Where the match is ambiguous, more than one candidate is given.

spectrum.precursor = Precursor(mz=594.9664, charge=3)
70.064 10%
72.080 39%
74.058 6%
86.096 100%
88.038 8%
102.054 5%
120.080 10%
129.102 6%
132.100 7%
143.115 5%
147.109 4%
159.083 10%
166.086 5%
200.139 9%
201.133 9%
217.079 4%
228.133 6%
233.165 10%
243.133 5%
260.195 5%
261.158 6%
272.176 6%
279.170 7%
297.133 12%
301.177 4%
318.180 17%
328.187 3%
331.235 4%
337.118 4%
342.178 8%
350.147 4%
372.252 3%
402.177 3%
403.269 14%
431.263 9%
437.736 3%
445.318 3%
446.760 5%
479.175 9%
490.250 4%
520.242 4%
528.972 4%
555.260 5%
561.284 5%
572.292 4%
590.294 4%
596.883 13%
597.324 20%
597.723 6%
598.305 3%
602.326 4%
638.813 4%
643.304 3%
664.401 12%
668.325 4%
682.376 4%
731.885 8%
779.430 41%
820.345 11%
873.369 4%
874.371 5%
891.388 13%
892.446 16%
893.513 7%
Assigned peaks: 86.10 L/I immonium, 779.43 y7, 72.08 V immonium, 891.39 b9, 664.40 y6, 820.35 b8, 120.08 F immonium, 479.18 int. FTDD, 342.18 b4, 88.04 D immonium, 129.10 y1-H2O, 874.37 b9-NH3, 446.76 y8(2+), 260.20 y2, 572.29 b6-H2O, 873.37 b9-H2O, 590.29 b6, 331.24 y3
Proposed sequence: QGGVFTDDAIDGYIALK
Reliability: near certain, 99%
Mods: none; Elemental formula: C80H123N19O27; Monoisotopic mass: 1781.8836 Da; Precursor error: -3.5 ppm; Backbone bonds with an ion: 8 of 16; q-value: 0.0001; Protein: Glutamine synthetase (glnA, G4T2S0); Protein positions: 431-447; Species: Methylotuvimicrobium alcaliphilum; Measured neutral mass: 1781.877 Da

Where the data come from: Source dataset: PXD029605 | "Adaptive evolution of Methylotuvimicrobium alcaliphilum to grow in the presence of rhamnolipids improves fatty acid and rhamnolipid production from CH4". Sample species: Methylotuvimicrobium alcaliphilum 20Z. Batch cultures in 10 ml Pi medium (3% NaCl) under methane:air at 30°C; cells harvested at 24 and 48 h, stored at −80°C; whole-proteome digestion and LC-MS/MS per published protocol; label-free NSAF quantification. Recorded for this sample: material: cells; medium: Pi medium with methane. The digest was prepared with trypsin. Data acquired on 6550 iFunnel Q-TOF LC/MS.